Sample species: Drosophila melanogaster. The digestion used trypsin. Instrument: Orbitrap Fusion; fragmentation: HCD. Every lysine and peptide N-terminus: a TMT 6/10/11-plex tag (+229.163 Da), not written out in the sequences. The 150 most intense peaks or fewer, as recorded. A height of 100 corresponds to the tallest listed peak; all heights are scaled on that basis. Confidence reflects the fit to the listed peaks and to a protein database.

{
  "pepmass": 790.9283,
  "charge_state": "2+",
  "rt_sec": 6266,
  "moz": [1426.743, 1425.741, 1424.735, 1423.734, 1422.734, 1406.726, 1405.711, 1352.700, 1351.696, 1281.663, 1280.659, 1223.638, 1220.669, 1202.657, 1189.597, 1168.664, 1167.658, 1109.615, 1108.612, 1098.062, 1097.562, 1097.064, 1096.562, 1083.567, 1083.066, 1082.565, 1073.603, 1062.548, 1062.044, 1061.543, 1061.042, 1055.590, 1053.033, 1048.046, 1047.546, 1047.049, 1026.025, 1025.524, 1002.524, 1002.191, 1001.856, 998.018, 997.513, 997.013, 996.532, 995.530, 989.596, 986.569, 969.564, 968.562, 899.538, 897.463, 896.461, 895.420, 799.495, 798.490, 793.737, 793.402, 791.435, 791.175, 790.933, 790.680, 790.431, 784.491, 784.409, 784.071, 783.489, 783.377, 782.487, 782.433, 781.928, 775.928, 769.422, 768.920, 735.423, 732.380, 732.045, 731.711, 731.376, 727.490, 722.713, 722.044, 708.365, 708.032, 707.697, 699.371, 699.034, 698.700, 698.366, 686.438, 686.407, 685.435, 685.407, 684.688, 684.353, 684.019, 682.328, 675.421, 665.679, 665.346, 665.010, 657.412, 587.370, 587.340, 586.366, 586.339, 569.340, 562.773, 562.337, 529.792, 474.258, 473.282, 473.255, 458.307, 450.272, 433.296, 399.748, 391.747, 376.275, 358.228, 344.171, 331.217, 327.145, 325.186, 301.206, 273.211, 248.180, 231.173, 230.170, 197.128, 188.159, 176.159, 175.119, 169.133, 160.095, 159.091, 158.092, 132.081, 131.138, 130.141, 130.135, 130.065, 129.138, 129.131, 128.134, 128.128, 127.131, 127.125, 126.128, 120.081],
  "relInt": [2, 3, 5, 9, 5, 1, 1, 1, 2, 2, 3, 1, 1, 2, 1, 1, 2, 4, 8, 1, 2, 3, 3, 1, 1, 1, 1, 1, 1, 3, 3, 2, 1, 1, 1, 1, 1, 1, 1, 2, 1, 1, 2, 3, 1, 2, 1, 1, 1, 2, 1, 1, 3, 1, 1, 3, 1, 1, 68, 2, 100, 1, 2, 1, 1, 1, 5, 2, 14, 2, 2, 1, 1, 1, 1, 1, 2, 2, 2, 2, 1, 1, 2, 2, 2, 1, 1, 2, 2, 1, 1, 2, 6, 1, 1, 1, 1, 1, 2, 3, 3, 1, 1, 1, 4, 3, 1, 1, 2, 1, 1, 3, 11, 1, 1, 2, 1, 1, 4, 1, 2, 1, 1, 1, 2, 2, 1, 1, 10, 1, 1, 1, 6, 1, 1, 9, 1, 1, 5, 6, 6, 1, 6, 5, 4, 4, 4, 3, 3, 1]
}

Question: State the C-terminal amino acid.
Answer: Arginine, i.e. R.

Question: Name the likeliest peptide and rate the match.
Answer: AGDLVITSSFWR (0.90)

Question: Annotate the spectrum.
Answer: 120.081 [immonium F], 126.128 [tag reporter], 127.125 [tag reporter], 127.131 [tag reporter], 128.128 [tag reporter], 128.134 [tag reporter], 129.131 [tag reporter], 129.138 [tag reporter], 130.135 [tag reporter], 130.141 [tag reporter], 131.138 [tag reporter], 158.092 [y1-NH3], 159.091 [immonium W], 160.095 [immonium W+i], 175.119 [y1], 230.170 [tag ion], 231.173 [tag ion+i], 273.211 [a1], 301.206 [b1], 344.171 [y2-NH3], 358.228 [b2], 473.255 [b3], 474.258 [b3+i], 586.339 [b4], 587.340 [b4+i], 657.412 [a5], 682.328 [y5], 685.407 [b5], 686.407 [b5+i], 781.928 [precursor-H2O²⁺], 782.433 [precursor-H2O²⁺+i], 783.377 [y6], 790.933 [precursor²⁺], 791.435 [precursor²⁺+i], 798.490 [b6], 799.495 [b6+i], 896.461 [y7], 897.463 [y7+i], 899.538 [b7], 968.562 [b8-H2O], 969.564 [b8-H2O+i], 986.569 [b8], 995.530 [y8], 996.532 [y8+i], 1055.590 [b9-H2O], 1073.603 [b9], 1108.612 [y9], 1109.615 [y9+i], 1202.657 [b10-H2O], 1220.669 [b10], 1223.638 [y10], 1280.659 [y11], 1281.663 [y11+i]

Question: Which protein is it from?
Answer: Protein mahjong (mahj, Q9W2F2), residues 1206 to 1217.

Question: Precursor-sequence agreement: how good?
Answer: Calc. m/z 790.9353, error -8.9 ppm.